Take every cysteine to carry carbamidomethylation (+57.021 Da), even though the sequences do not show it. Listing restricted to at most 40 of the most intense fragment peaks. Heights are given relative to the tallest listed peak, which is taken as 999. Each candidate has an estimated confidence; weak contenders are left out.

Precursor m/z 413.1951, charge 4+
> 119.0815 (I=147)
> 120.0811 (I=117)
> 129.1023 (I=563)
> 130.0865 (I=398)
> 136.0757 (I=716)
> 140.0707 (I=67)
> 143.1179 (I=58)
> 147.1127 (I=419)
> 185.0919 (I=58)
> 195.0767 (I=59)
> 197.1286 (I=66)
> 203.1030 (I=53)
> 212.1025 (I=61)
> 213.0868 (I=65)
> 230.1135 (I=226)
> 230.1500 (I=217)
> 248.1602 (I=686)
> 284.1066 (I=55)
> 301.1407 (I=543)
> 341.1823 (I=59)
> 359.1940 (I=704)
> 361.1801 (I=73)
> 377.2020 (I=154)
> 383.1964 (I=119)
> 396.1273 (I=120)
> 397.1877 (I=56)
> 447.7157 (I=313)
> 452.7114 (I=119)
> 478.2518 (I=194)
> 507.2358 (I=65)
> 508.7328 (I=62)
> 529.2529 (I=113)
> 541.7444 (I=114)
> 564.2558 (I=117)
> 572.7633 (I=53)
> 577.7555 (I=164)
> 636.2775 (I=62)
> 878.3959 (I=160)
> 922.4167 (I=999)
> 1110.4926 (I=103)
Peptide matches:
* TQIGELLEYSTETK and a calcium ion in place of two protons (+37.947 Da), position not fixed by the fragments, tentative
Fragment ions: b8+ 922.42 | immonium Y 136.08 | y3-H2O+ 359.19 | y2+ 248.16 | y1-H2O+ 129.10 | y1+ 147.11 | y1-NH3+ 130.09 | b2+ 230.11 | y2-H2O+ 230.15 | y4+ 478.25 | y3+ 377.20 | b4-NH3+ 383.20 | b2-NH3+ 213.09 | b2-H2O+ 212.10

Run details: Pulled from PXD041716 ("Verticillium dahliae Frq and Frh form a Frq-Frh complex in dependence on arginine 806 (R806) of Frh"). The sample under study is from Verticillium dahliae JR2. Proteins were subjected to digestion with trypsin. The measurements were made on Q Exactive HF. Where isotope peaks gave a fragment's charge, it was converted to its singly charged m/z.